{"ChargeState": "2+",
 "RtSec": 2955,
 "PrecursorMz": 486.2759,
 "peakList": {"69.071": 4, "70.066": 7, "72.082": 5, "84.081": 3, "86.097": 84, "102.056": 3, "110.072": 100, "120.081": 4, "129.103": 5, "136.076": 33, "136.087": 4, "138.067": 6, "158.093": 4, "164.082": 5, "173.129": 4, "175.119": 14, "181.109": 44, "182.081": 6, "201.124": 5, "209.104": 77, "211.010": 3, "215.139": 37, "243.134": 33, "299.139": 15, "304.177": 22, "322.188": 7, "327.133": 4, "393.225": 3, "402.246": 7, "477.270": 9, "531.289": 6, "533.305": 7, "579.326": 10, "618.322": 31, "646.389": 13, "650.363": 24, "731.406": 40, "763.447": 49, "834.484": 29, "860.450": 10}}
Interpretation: HALASFIGR (99%)
Formula: C44H70N14O11
Calculated mass: 970.5348 Da
Share of listed intensity explained: 62%
Bonds covered: 5 of 8
From protein: TonB-dependent outer membrane receptor (PBR_0340, D8DXZ1)
Location: 600-608
Observed mass: 970.537 Da
Residues the ladder does not order: S5-G8
Peak labels: 86.097 L/I immonium, 110.072 H immonium, 120.081 F immonium, 158.093 y1-NH3+, 175.119 y1+, 181.109 a2+, 209.104 b2+, 304.177 b3-H2O+, 322.188 b3+, 393.225 b4+, 477.270 prec-H2O++, 579.326 y5+, 650.363 y6+, 763.447 y7+, 834.484 y8+
Another precursor seems to contribute: IEISELNR [z=2] - 243.134 b2+, 402.246 y3+, 531.289 y4+, 618.322 y5+, 731.406 y6+, 860.450 y7+

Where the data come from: Derived from Segatella baroniae B14. Conditions of this sample: strain: B14; material: cells; medium: M2-B. Enzyme used for proteolysis: trypsin. The instrument in this experiment was Q Exactive HF; ions were fragmented by HCD.